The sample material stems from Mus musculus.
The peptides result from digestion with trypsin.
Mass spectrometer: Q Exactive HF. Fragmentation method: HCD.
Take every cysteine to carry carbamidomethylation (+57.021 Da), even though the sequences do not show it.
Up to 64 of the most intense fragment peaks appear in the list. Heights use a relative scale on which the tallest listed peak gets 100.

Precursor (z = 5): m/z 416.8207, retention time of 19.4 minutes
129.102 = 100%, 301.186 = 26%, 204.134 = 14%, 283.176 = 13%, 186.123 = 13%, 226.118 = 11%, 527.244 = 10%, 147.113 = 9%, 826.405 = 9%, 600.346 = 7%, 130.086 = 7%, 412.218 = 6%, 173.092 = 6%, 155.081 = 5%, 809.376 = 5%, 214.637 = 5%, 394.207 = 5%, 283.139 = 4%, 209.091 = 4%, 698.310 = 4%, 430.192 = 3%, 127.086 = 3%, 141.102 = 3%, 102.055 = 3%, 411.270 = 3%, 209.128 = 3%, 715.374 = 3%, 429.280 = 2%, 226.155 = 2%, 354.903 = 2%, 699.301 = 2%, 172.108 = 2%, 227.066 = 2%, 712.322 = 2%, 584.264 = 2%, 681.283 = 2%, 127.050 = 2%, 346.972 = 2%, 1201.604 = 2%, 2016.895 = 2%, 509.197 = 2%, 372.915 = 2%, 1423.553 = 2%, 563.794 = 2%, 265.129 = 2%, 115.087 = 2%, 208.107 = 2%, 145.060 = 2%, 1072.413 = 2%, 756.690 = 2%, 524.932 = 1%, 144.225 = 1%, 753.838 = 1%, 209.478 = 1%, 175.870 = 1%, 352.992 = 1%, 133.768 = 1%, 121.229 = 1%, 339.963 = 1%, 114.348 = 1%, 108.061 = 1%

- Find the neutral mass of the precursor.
  It comes to 2079.067 Da, via (m/z − 1.00728) × 5.

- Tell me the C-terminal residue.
  Lysine [K].

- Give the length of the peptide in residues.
  A total of 20 residues.

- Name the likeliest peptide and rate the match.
  KPGKEDGNKPGKEDGNKPGK
How sure: 99%

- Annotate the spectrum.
  E immonium: 102.055
y1-H2O: 129.102
y1-NH3: 130.086
y1: 147.113
y2-H2O: 186.123
y2: 204.134
b2-NH3: 209.128
b2: 226.155
b3: 283.176
y3: 301.186
b4: 411.270
internal-PGKE: 412.218
y4: 429.280
internal-GKED: 430.192
internal-PGKED: 527.244
y11 2+: 563.794
internal-PGKEDG: 584.264
y6: 600.346
y7: 715.374
b8-NH3: 809.376
b8: 826.405

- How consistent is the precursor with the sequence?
  The m/z should be 416.8215 in theory, so the error is -1.8 ppm.

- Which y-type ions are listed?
  y1, y2, y3, y4, y6, y7 and y11.